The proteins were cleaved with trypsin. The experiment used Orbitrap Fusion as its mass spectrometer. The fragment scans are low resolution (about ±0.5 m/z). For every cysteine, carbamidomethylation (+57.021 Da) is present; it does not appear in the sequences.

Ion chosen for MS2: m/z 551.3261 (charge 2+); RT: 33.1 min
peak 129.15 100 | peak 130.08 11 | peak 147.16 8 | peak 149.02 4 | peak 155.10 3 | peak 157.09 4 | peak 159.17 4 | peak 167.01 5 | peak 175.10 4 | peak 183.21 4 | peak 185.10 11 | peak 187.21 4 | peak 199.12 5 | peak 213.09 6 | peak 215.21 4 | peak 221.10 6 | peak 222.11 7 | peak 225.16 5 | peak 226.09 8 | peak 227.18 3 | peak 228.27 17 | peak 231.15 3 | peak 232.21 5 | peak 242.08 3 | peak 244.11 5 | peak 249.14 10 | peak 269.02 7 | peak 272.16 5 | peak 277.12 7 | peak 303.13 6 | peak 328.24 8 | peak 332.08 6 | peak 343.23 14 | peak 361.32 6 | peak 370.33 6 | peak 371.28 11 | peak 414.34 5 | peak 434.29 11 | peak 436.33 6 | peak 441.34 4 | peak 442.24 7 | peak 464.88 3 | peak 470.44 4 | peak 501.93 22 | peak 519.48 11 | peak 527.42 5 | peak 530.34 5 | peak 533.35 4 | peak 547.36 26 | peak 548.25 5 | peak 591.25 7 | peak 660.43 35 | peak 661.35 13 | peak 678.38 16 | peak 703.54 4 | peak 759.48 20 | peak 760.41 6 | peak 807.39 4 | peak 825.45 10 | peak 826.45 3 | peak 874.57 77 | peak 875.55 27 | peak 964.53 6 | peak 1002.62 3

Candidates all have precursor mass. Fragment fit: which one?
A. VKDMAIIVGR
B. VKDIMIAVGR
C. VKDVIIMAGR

C

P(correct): 0.99
What each peak is: 175.10 y1; 232.21 y2; 303.13 y3; 434.29 y4; 547.36 y5; 660.43 y6; 759.48 y7; 874.57 y8; 1002.62 y9; 501.93 y9++; 228.27 b2; 343.23 b3; 442.24 b4; 157.09 y1-H2O; 215.21 y2-NH3; 530.34 y5-NH3; 414.34 a4; 527.42 a5; 548.25 y5 isotope; 661.35 y6 isotope; 760.41 y7 isotope; 875.55 y8 isotope